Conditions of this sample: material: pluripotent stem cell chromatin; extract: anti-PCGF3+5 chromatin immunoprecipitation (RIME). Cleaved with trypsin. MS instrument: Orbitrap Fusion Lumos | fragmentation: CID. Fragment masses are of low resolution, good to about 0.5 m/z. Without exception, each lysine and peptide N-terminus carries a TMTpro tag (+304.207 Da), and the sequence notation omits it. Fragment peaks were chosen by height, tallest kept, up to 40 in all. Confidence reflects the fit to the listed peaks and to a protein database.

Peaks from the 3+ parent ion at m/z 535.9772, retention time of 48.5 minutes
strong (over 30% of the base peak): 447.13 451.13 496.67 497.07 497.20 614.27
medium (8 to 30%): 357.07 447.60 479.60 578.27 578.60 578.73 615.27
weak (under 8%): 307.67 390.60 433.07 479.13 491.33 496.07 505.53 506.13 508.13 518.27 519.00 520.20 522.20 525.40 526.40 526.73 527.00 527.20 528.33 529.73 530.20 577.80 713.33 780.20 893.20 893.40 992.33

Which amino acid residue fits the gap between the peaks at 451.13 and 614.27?
The gap amounts to 163.14; the matching residue is tyrosine (Y) at residue mass 163.06.

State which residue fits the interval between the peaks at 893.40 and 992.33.
Peak-to-peak difference 98.93; matches valine (V), residue mass 99.07.

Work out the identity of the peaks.
* 451.13 = y1
* 614.27 = y2
* 307.67 = y2 2+
* 713.33 = y3
* 357.07 = y3 2+
* 780.20 = b4
* 390.60 = b4 2+
* 893.40 = b5
* 447.13 = b5 2+
* 992.33 = b6
* 496.67 = b6 2+
* 578.27 = b7 2+
* 615.27 = y2 iso1

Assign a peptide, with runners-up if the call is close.
TMQDIVYK - very high, 98%

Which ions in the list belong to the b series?
b4, b5, b6 and b7.

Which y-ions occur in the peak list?
y1, y2 and y3.

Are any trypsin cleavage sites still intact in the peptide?
The peptide contains none.

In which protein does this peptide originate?
Polycomb group RING finger protein 3 (PCGF3, Q3KNV8), residues 73 to 80.